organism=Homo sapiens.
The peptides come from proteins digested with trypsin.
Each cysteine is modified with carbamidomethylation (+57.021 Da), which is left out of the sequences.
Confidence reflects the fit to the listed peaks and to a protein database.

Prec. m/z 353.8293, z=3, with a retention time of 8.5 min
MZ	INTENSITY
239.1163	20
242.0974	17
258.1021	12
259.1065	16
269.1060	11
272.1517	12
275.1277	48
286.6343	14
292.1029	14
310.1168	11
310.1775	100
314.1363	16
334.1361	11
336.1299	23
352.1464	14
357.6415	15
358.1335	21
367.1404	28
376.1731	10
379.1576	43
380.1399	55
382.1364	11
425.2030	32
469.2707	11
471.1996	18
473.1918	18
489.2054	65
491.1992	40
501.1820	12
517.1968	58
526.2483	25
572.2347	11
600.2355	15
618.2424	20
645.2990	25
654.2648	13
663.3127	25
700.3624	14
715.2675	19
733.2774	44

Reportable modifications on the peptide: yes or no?
No modification to report.

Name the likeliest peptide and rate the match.
  QMHHTDYK, 0.99

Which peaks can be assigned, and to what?
239.1163 (HT internal), 242.0974 (b2-18), 259.1065 (b4-17^2), 269.1060 (MH internal), 275.1277 (HH internal), 310.1775 (y2), 367.1404 (b6-17^2), 376.1731 (HHT internal), 379.1576 (b3-18), 380.1399 (b3-17), 425.2030 (y3), 491.1992 (HHTD internal), 517.1968 (b4-17), 526.2483 (y4), 618.2424 (b5-17), 645.2990 (y5-18), 663.3127 (y5), 733.2774 (b6-17)

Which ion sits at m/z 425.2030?
Ion y3 is the peak at m/z 425.2030: the last 3 residues (DYK), charge 1+.

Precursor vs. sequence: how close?
The calculated m/z equals 353.8274; accordingly, the error equals +5.4 ppm.

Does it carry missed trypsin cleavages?
No missed cleavages.

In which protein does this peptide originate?
Glucagon receptor (GCGR, P47871), residues 337 to 344.